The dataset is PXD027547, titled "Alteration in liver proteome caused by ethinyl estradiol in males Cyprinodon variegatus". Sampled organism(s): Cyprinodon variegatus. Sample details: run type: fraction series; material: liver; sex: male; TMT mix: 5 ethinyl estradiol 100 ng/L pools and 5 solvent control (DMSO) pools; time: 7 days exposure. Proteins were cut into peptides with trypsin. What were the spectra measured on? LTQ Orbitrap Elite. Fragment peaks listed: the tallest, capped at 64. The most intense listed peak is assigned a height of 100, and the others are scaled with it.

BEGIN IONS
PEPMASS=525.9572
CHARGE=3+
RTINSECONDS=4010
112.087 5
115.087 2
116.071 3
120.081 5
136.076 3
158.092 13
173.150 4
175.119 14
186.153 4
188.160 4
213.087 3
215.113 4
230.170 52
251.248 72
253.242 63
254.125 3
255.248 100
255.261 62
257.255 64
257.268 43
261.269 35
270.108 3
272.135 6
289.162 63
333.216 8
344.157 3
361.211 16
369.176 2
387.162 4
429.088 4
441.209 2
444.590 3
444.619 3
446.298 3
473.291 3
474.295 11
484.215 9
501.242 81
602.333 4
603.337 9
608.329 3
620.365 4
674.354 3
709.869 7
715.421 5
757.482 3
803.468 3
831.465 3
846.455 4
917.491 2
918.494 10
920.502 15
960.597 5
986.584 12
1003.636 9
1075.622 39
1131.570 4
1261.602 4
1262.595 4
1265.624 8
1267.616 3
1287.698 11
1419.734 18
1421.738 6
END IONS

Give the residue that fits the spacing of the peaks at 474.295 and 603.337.
gap=129.042; residue=glutamate (E); residue mass=129.043

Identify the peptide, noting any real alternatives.
(tmt)-MIEK(tmt)DPN(deam)GGR (prob. 99%)

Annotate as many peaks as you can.
175.119: y1, 289.162: y3, 501.242: y5, 608.329: y9^2, 361.211: b1, 474.295: b2, 603.337: b3, 960.597: b4, 1075.622: b5, 1287.698: b7, 158.092: y1-NH3, 215.113: y2-NH3, 272.135: y3-NH3, 387.162: y4-NH3, 484.215: y5-NH3, 333.216: a1, 446.298: a2, 270.108: int PN(deam)G, 602.333: int EK(tmt)D, 715.421: int IEK(tmt)D, 112.087: imm R-NH3, 230.170: cleaved tag

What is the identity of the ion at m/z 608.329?
The peak at m/z 608.329 is the ion y9^2, which here means the last 9 residues (IEKDPNGGR), charge 2+.

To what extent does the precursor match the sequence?
Calculated m/z 525.9570 implies an error of +0.3 ppm.

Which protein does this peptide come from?
Small ribosomal subunit protein eS19 (A0A3Q2EAQ2), residues 112 to 121.

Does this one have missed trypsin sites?
Yes, 1: after K4.